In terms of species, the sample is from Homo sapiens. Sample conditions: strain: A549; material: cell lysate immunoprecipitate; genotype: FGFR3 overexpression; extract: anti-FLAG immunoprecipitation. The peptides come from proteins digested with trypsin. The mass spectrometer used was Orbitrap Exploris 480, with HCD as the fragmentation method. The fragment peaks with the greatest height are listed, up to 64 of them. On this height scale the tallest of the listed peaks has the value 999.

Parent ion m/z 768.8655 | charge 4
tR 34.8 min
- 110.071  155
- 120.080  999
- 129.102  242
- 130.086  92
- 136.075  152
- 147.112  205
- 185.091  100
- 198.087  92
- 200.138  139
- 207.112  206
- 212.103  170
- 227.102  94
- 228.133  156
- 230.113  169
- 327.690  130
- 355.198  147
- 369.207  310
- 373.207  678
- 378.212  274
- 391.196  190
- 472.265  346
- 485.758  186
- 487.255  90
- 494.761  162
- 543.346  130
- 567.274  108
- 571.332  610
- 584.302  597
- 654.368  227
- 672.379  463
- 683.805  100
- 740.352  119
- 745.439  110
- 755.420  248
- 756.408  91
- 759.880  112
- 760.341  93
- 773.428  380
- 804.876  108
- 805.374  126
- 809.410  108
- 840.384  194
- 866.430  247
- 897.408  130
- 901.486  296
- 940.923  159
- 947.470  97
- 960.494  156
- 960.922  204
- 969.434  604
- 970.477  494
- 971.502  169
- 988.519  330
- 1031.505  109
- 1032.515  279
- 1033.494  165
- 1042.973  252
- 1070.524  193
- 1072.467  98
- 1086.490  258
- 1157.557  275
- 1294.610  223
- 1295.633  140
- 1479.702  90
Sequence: RPFAVTTQSFGSNAEGQHSGFGPQPNPEK - very strong
Modifications: none
Elemental formula: C134H198N40O44
Explained intensity: 76%
Bonds covered: 21 of 28
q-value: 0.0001
Organism: Homo sapiens
Observed mass: 3071.433 Da
Residues whose order the peaks leave open: R1-A4, G16-Q17, G20-F21, P23-Q24, P27-E28
Annotated peaks:
110.071,imm. H
120.080,imm. F
129.102,y1-H2O
130.086,y1-NH3
147.112,y1
212.103,internal PN
227.102,internal PE
230.113,internal TQ
327.690,b6-H2O++
355.198,y3-H2O
373.207,y3
378.212,b7-H2O++
472.265,b4
485.758,b9-H2O++
487.255,y4
494.761,b9++
567.274,y5-NH3
571.332,b5
584.302,y5
654.368,b6-H2O
672.379,b6
740.352,y14++
755.420,b7-H2O
756.408,b7-NH3
773.428,b7
804.876,y15++
805.374,y15++ 13C
809.410,y7
840.384,y16++
866.430,y8
897.408,y17++
901.486,b8
940.923,y18++
960.922,y19-NH3++
969.434,y19++
971.502,b9-NH3
988.519,b9
1042.973,y20++
1070.524,y10
1086.490,y21++
1157.557,y11
1294.610,y12
1479.702,y14